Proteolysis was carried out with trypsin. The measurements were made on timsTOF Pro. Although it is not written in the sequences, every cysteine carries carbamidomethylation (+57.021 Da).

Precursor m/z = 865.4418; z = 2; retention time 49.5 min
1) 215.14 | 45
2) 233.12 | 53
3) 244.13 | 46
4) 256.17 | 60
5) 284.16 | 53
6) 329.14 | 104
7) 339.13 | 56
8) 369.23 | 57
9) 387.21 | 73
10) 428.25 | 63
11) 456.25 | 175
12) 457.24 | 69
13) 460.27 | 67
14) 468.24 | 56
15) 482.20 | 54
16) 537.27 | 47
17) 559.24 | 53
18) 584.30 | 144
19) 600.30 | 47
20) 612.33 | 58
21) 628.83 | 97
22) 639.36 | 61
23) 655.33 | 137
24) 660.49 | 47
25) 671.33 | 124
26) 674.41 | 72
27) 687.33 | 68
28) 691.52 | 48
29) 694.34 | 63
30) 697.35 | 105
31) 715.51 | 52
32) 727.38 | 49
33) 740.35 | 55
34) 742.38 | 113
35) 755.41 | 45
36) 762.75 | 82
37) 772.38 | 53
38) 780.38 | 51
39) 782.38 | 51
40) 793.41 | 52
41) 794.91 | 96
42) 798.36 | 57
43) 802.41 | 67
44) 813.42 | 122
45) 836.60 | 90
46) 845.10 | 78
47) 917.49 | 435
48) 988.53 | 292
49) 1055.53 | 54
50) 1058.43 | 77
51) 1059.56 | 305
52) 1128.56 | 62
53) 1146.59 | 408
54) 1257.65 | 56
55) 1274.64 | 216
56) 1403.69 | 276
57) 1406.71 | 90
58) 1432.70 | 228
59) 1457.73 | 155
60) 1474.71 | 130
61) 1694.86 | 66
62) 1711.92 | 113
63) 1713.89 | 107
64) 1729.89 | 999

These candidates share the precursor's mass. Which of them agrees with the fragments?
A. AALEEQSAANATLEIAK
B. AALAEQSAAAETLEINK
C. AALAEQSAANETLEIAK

The answer is AALAEQSAANETLEIAK, option C. Series b and y, matched ions: 4 for A, 13 for B and 15 for C.

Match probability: 0.99
Marked peaks: 256.17 b3, 329.14 AEQ internal, 428.25 a5, 456.25 b5, 460.27 y4, 584.30 b6, 628.83 y12-18^2, 671.33 b7, 674.41 y6, 742.38 b8, 813.42 b9, 917.49 y8, 988.53 y9, 1059.56 y10, 1146.59 y11, 1257.65 y12-17, 1274.64 y12, 1403.69 y13, 1457.73 y14-17, 1474.71 y14, 1729.89 precursor